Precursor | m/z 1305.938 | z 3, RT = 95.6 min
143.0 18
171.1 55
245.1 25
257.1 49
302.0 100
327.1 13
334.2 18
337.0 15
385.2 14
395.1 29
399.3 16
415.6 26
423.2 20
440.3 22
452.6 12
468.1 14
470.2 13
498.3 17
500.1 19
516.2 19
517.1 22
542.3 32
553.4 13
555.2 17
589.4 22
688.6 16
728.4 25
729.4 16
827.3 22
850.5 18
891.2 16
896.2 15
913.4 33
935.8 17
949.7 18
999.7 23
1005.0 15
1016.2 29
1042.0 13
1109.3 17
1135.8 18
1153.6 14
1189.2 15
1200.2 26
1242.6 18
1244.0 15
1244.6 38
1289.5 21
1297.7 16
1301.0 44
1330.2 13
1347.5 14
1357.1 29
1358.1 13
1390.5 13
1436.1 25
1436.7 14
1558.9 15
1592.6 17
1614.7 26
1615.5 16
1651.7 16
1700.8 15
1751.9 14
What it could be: {"VAMLTTADQDGTLNSRPMWNNEIDENGDVWFFTK": 0.90}
Modifications: none | Formula: C171H255N45O57S2 | Explained intensity: 38% | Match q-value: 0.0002 | Observed mass: 3914.792 Da | Stretches of unproven order: V1-A2, L4-T5, T6-A7, D8-D10, G11-T12, L13-D24, E25-N26, G27-D28, F32-K34
Matched peaks:
143.0 18 a2
171.1 55 b2
245.1 25 ?
257.1 49 ?
302.0 100 b3
327.1 13 ?
334.2 18 ?
337.0 15 ?
385.2 14 ?
395.1 29 y3
399.3 16 ?
415.6 26 ?
423.2 20 ?
440.3 22 ?
452.6 12 ?
468.1 14 ?
470.2 13 ?
498.3 17 b5-H2O
500.1 19 ?
516.2 19 b5
517.1 22 ?
542.3 32 y4
553.4 13 ?
555.2 17 ?
589.4 22 a6
688.6 16 ?
728.4 25 y5
729.4 16 y5 isotope
827.3 22 y6
850.5 18 ?
891.2 16 ?
896.2 15 ?
913.4 33 b9-H2O
935.8 17 ?
949.7 18 ?
999.7 23 y8
1005.0 15 ?
1016.2 29 ?
1042.0 13 ?
1109.3 17 ?
1135.8 18 ?
1153.6 14 ?
1189.2 15 ?
1200.2 26 ?
1242.6 18 y10
1244.0 15 ?
1244.6 38 ?
1289.5 21 ?
1297.7 16 ?
1301.0 44 ?
1330.2 13 ?
1347.5 14 ?
1357.1 29 y22 2+
1358.1 13 ?
1390.5 13 ?
1436.1 25 y24 2+
1436.7 14 ?
1558.9 15 ?
1592.6 17 ?
1614.7 26 y27 2+
1615.5 16 ?
1651.7 16 ?
1700.8 15 y29 2+
1751.9 14 ?

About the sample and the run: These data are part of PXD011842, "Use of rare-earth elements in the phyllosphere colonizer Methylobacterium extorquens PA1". Organism(s): Methylorubrum extorquens PA1. Recorded for this sample: strain: PA1; material: bacterial cells; setting: in planta (Arabidopsis thaliana phyllosphere). Peptides were generated by digestion with trypsin. For these measurements the instrument was Orbitrap Fusion and fragmentation was done by HCD. Fragment masses are of low resolution, good to about 0.5 m/z.